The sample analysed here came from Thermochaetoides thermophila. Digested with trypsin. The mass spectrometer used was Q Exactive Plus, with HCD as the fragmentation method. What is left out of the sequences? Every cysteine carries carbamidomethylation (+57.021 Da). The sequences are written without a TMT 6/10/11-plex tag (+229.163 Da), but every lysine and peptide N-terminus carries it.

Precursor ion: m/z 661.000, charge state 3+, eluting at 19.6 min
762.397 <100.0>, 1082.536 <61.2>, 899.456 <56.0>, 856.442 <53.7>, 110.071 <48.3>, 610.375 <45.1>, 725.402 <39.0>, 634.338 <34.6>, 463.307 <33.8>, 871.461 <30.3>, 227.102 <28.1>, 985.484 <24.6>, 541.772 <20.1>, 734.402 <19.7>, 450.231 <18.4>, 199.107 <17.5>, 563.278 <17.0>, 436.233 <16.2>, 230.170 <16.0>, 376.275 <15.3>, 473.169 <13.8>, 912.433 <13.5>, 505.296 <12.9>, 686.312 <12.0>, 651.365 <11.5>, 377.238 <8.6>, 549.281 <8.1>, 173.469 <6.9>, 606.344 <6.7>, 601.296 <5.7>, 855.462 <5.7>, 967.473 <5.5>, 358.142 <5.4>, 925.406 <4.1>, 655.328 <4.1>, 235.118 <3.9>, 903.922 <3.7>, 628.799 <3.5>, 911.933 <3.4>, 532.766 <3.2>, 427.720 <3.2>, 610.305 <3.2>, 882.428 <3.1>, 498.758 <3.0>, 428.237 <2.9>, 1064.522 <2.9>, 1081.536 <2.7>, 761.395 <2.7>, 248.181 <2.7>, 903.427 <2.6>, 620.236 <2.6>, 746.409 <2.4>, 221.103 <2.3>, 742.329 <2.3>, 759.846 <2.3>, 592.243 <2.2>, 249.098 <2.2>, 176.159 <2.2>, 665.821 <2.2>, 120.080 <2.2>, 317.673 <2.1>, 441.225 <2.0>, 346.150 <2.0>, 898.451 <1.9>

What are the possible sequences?
FQEQHPEMDFSK - confident

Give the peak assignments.
110.071 -> Imm-H | 120.080 -> Imm-F | 199.107 -> PE-CO internal | 227.102 -> PE internal | 230.170 -> tag ion | 235.118 -> HP internal | 358.142 -> PEM internal | 376.275 -> y1 | 377.238 -> b1 | 441.225 -> b5-H2O++ | 450.231 -> b5++ | 463.307 -> y2 | 473.169 -> PEMD internal | 498.758 -> b6++ | 505.296 -> b2 | 532.766 -> y7-H2O++ | 541.772 -> y7++ | 563.278 -> b7++ | 601.296 -> y8-H2O++ | 606.344 -> a3 | 610.305 -> y8++ | 610.375 -> y3 | 620.236 -> PEMDF internal | 628.799 -> b8++ | 634.338 -> b3 | 655.328 -> precursor-NH3+++ | 665.821 -> y9-NH3++ | 686.312 -> b9++ | 725.402 -> y4 | 734.402 -> a4 | 759.846 -> b10++ | 762.397 -> b4 | 856.442 -> y5 | 871.461 -> a5 | 882.428 -> b5-NH3 | 899.456 -> b5 | 967.473 -> y6-H2O | 985.484 -> y6 | 1064.522 -> y7-H2O | 1082.536 -> y7

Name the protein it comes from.
Nuclear movement protein nudC (CTHT_0060780, G0SF47, Chaetomium thermophilum), residues 197 to 208.

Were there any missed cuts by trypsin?
There are none.